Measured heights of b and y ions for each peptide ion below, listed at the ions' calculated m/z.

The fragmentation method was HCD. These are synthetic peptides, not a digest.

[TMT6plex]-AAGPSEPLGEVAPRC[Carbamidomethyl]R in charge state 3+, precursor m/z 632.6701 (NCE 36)
1308.700; 0.02 b12+
1237.663; 0.02 b11+
1154.610; 0.09 y10+
1138.594; 0.18 b10+
1057.557; 0.04 y9+
1009.552; 0.04 b9+
952.530; 0.05 b8+
944.473; 0.13 y8+
887.452; 0.02 y7+
861.446; 0.09 b15++
839.446; 0.02 b7+
798.402; 0.21 y15++
781.430; 0.03 b14++
762.883; 0.16 y14++
758.409; 0.06 y6+
742.393; 1.00 b6+
734.372; 0.10 y13++
685.846; 0.01 y12++
659.341; 0.08 y5+
613.351; 0.22 b5+
588.303; 0.10 y4+
577.809; 0.76 y10++
529.282; 0.03 y9++
526.319; 0.02 b4+
472.740; 0.08 y8++
444.229; 0.02 y7++
429.266; 0.28 b3+
379.708; 0.25 y6++
372.244; 0.15 b2+
335.150; 0.04 y2+
330.174; 0.07 y5++
301.207; 0.18 b1+
294.655; 0.07 y4++
175.119; 0.13 y1+

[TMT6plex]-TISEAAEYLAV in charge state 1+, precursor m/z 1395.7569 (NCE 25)
1278.678; 0.69 b10+
1207.641; 1.00 b9+
1094.557; 0.78 b8+
931.493; 0.71 b7+
802.451; 0.32 b6+
731.414; 0.23 b5+
660.377; 0.18 b4+
531.334; 0.05 b3+
444.302; 0.10 b2+
331.218; 0.03 b1+

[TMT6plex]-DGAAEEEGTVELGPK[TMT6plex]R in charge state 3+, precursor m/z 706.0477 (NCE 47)
1443.800; 0.04 y11+
1317.601; 0.04 b11+
1314.758; 0.05 y10+
1188.558; 0.02 b10+
1185.715; 0.09 y9+
1128.694; 0.03 y8+
1089.490; 0.12 b9+
1027.646; 0.09 y7+
988.442; 0.22 b8+
931.421; 0.20 b7+
928.578; 0.11 y6+
802.378; 0.56 b6+
799.535; 0.23 y5+
722.404; 0.02 y11++
686.451; 0.23 y4+
673.335; 1.00 b5+
657.883; 0.04 y10++
629.430; 0.07 y3+
593.361; 0.08 y9++
564.851; 0.02 y8++
544.293; 0.97 b4+
514.327; 0.08 y7++
473.256; 0.93 b3+
464.793; 0.05 y6++
402.219; 0.46 b2+
400.271; 0.34 y5++
345.197; 0.73 b1+
343.729; 0.12 y4++
315.218; 0.08 y3++
175.119; 0.61 y1+

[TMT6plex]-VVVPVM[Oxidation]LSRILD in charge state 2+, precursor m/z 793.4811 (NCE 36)
1257.724; 0.08 y11+
1158.655; 0.05 y10+
1059.587; 0.16 y9+
983.616; 0.01 b7+
870.532; 0.06 b6+
726.962; 0.22 b11++
723.497; 0.17 b5+
716.430; 0.05 y6+
670.420; 0.05 b10++
624.428; 0.08 b4+
613.878; 0.12 b9++
603.346; 0.04 y5+
530.297; 0.01 y9++
527.375; 1.00 b3+
516.314; 0.03 y4+
428.307; 0.86 b2+
329.239; 0.75 b1+
247.129; 0.03 y2+

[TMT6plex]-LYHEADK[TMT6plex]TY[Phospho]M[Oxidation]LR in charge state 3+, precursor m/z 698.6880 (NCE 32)
960.473; 0.22 b11++
958.483; 0.44 b6+
903.931; 0.05 b10++
876.405; 0.21 y11++
843.456; 0.05 b5+
830.413; 0.10 b9++
794.873; 0.12 y10++
779.316; 0.04 y5+
772.419; 0.23 b4+
726.344; 0.09 y9++
708.898; 0.10 b8++
661.823; 0.37 y8++
658.374; 0.21 b7++
643.377; 0.17 b3+
626.304; 0.12 y7++
568.790; 1.00 y6++
506.318; 0.24 b2+
479.745; 0.08 b6++
435.238; 0.03 y3+
422.232; 0.06 b5++
386.713; 0.06 b4++
343.254; 0.46 b1+
322.192; 0.03 b3++
288.203; 0.09 y2+
175.119; 0.58 y1+

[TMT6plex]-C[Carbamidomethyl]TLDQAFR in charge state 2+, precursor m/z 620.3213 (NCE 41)
918.455; 0.11 b6+
850.442; 0.11 y7+
847.418; 0.36 b5+
719.360; 0.78 b4+
636.310; 0.03 y5+
604.333; 0.19 b3+
521.283; 0.66 y4+
491.249; 0.28 b2+
393.224; 0.14 y3+
390.201; 0.23 b1+
322.187; 0.06 y2+
175.119; 1.00 y1+

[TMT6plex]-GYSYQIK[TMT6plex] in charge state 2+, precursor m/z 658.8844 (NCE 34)
1030.577; 0.08 y6+
941.493; 0.24 b6+
867.514; 0.24 y5+
828.409; 0.54 b5+
780.482; 0.16 y4+
700.350; 0.27 b4+
617.418; 0.27 y3+
537.287; 0.32 b3+
489.360; 0.37 y2+
450.255; 0.33 b2+
376.276; 1.00 y1+
287.192; 0.36 b1+

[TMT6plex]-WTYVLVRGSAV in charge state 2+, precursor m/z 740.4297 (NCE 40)
1064.610; 0.46 y10+
991.581; 0.18 b6+
963.562; 0.28 y9+
892.513; 0.65 b5+
800.499; 0.16 y8+
779.429; 1.00 b4+
701.430; 0.20 y7+
681.890; 0.07 b10++
680.361; 0.65 b3+
646.372; 0.09 b9++
588.346; 0.10 y6+
574.345; 0.14 b7++
517.297; 0.36 b2+
489.278; 0.18 y5+
416.250; 0.46 b1+
189.123; 0.12 y2+
118.086; 0.06 y1+

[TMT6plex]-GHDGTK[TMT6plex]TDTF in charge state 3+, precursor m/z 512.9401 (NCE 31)
998.536; 0.11 y7+
941.514; 0.05 y6+
840.466; 0.22 y5+
686.367; 0.27 b9++
635.843; 1.00 b8++
596.299; 0.05 b4+
578.330; 0.22 b7++
539.278; 0.16 b3+
527.806; 0.59 b6++
349.177; 0.14 b5++
298.653; 0.41 b4++
270.142; 0.30 b3++
267.134; 0.27 y2+
212.629; 0.16 b2++
166.086; 0.32 y1+

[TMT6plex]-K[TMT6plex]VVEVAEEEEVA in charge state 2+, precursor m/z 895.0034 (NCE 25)
1342.798; 0.01 b8+
1213.756; 0.02 b7+
1084.713; 0.02 b6+
1013.676; 0.02 b5+
850.480; 0.87 b11++
800.945; 1.00 b10++
736.424; 0.19 b9++
671.903; 0.08 b8++
607.381; 0.04 b7++
542.860; 0.02 b6++
189.123; 0.01 y2+

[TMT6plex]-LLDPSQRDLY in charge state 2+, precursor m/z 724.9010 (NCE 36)
1106.548; 0.03 y9+
993.464; 0.02 y8+
883.509; 0.02 b6+
878.437; 1.00 y7+
781.384; 0.01 y6+
755.450; 0.05 b5+
694.352; 0.01 y5+
668.418; 0.02 b4+
634.364; 0.01 b9++
577.822; 0.07 b8++
571.365; 0.84 b3+
566.293; 0.02 y4+
456.338; 0.09 b2+
343.254; 0.15 b1+
182.081; 0.01 y1+

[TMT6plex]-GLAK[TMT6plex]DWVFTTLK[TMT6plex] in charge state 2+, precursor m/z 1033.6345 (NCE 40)
1375.814; 0.09 b8+
1238.698; 0.06 y8+
1228.745; 0.22 b7+
1129.677; 0.30 b6+
1123.671; 0.17 y7+
943.598; 1.00 b5+
937.592; 0.11 y6+
838.524; 0.27 y5+
828.571; 0.17 b4+
789.458; 0.06 b10++
691.455; 0.18 y4+
688.411; 0.08 b8++
614.876; 0.12 b7++
590.407; 0.17 y3+
565.342; 0.06 b6++
489.360; 0.24 y2+
471.313; 0.17 b3+
400.276; 0.19 b2+
376.276; 0.69 y1+
287.192; 0.20 b1+